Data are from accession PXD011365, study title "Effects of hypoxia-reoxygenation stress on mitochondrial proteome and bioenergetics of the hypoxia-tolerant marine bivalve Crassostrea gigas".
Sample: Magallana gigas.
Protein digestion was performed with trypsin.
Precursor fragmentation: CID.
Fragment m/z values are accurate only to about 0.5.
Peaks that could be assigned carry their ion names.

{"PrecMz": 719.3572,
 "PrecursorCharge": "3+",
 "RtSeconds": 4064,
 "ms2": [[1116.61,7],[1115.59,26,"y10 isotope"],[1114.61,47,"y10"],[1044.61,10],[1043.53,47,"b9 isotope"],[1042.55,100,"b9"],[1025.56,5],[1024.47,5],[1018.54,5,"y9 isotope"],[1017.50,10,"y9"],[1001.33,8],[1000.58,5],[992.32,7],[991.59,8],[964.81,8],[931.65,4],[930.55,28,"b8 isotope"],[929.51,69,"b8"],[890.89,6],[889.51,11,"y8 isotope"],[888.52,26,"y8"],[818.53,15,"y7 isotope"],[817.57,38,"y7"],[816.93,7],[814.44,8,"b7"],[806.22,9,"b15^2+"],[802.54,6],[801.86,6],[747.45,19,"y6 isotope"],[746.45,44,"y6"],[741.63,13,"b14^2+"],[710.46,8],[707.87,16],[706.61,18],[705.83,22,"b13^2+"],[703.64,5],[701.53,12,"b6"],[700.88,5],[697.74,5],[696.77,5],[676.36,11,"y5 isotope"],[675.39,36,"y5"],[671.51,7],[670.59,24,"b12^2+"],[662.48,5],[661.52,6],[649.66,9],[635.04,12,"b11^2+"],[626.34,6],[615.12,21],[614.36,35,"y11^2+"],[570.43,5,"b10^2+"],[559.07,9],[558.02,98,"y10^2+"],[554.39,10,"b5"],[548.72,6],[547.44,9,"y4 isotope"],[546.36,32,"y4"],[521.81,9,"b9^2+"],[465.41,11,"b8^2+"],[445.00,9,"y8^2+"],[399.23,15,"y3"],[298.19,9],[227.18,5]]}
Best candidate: RPNADFLDLPEAAAEFSHR
Reliability: 0.99
Mods: none | Molecular formula: C95H142N28O30 | Calculated mass: 2155.0447 Da | Share of listed intensity explained: 79% | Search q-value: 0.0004 | Residues whose order the peaks leave open: R1-D5, S17-R19